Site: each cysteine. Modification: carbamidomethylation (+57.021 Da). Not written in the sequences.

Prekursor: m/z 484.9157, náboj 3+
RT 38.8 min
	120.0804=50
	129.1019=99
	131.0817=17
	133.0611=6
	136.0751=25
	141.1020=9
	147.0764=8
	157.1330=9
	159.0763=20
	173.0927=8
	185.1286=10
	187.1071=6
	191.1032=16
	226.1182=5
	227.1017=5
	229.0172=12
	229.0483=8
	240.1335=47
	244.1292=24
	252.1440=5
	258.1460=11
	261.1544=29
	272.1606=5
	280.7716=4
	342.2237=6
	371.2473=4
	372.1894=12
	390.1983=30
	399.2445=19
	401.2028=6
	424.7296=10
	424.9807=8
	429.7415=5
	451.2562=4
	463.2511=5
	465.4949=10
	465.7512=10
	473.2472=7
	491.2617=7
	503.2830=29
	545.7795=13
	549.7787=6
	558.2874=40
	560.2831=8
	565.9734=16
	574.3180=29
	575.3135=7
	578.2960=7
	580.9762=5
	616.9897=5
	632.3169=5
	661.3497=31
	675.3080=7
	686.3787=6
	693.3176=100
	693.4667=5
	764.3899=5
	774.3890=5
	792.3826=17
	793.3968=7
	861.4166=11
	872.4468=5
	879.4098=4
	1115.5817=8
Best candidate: KFNTSDVSAIEKN
Confidence in the match: 0.99
Other contenders: none close
Elemental formula: C62H101N17O23
Intensity explained: 57%
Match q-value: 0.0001
Precursor neutral mass: 1451.725 Da
Annotation:
immonium F	120.08
y2(2+)	131.08
y1	133.06
internal AI-CO	157.13
internal SA	159.08
internal AI	185.13
internal VS	187.11
internal EK-H2O	240.13
y2-NH3	244.13
y4(2+)	252.14
internal EK	258.15
y2	261.15
internal SAI	272.16
y3-H2O	372.19
y3	390.20
internal SAIE	401.20
b4-H2O	473.25
b4	491.26
y4	503.28
b5-H2O	560.28
y5	574.32
b5	578.30
y6	661.35
b6-H2O	675.31
b6	693.32
a7	764.39
b7-H2O	774.39
b7	792.38
b8-H2O	861.42
b8	879.41

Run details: This one is from Homo sapiens. The sample: material: frontal cortex; clinical group: Alzheimer's disease. Proteins were proteolysed with Lys-N. The fragmentation method was HCD, and the measurements were made on Orbitrap Eclipse.